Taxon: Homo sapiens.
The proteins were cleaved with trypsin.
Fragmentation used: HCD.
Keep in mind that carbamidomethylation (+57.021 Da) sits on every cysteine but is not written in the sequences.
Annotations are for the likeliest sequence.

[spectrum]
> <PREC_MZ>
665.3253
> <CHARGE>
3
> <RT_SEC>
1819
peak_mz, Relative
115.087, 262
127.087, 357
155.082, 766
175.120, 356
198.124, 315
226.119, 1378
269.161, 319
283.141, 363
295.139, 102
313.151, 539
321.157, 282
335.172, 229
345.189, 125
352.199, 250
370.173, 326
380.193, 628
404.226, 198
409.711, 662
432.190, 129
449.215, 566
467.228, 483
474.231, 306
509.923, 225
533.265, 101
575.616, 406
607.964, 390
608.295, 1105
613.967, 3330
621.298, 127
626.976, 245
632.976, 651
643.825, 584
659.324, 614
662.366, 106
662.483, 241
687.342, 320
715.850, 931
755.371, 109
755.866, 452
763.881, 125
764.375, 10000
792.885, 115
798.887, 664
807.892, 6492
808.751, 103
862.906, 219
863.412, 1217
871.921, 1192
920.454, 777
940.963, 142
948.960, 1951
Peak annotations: y13²⁺ 764.375; y14²⁺ 807.892; y16³⁺ 613.967; y17²⁺ 948.960; int(PQ) 226.119; y15-NH3²⁺ 863.412; y15²⁺ 871.921; y12²⁺ 715.850; y16²⁺ 920.454; b2 155.082; y14-H2O²⁺ 798.887; y6²⁺ 409.711; y17³⁺ 632.976; b4 380.193; parent-H2O³⁺ 659.324; y10²⁺ 643.825; b5-H2O 449.215; int(PQS) 313.151; b5 467.228; y13-NH3²⁺ 755.866; int(GPQ) 283.141; a2 127.087; y1 175.120; int(GPQS) 370.173; y11²⁺ 687.342; int(PQ-CO) 198.124; y7²⁺ 474.231; a4 352.199; y3 404.226; b7 621.298; y5²⁺ 345.189; y13-H2O²⁺ 755.371; int(PQS-H2O) 295.139; y4 533.265
Proposed peptide: PGPQSPGSPLEEERQ(deam)TQR
Conf.: fairly high
Competing matches: PGPQSPGSPLEEERQTQ(deam)R (very low)
Modified residues: deamidation on Q15 | Formula: C82H132N26O32 | Precursor mass error: +2.0 ppm | Share of listed intensity explained: 89%